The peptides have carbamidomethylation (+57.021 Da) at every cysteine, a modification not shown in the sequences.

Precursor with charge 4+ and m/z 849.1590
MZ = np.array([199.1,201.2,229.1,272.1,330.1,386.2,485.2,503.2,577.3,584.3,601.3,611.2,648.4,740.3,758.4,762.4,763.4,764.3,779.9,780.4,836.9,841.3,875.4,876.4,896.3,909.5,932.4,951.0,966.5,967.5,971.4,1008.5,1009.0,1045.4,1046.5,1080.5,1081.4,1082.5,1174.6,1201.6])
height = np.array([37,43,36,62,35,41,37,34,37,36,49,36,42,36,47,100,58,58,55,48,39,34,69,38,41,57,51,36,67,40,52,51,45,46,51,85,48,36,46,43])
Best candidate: AAEYMTHAPNGSINSVGGIITDIN(+0.98)GFNYVNPR
Assignment confidence: 0.30
Alternative assignments: AAEYMTHAPN(+0.98)GSINSVGGIITDINGFNYVNPR (0.20); AAEYMTHAPNGSINSVGGIITDINGFN(+0.98)YVNPR (0.10); AAEYMTHAPNGSIN(+0.98)SVGGIITDINGFNYVNPR (0.05)
Too few site-determining ions to place the modification firmly.
Precursor neutral mass: 3392.607 Da
Assigned peaks (top candidate): y2 or b3 = 272.1, y3 = 386.2, y4 = 485.2, y5 = 648.4, y6 = 762.4, y6 13C = 763.4, b8 = 875.4, b8 13C = 876.4, y7 = 909.5, y8 = 966.5, y8 13C = 967.5

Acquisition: This one is from Trichodesmium erythraeum IMS101. Experimental condition: strain: IMS101. The sample was digested using trypsin. Analysis was carried out on Orbitrap Fusion. Fragments were measured at unit resolution, so match them within 0.5 m/z.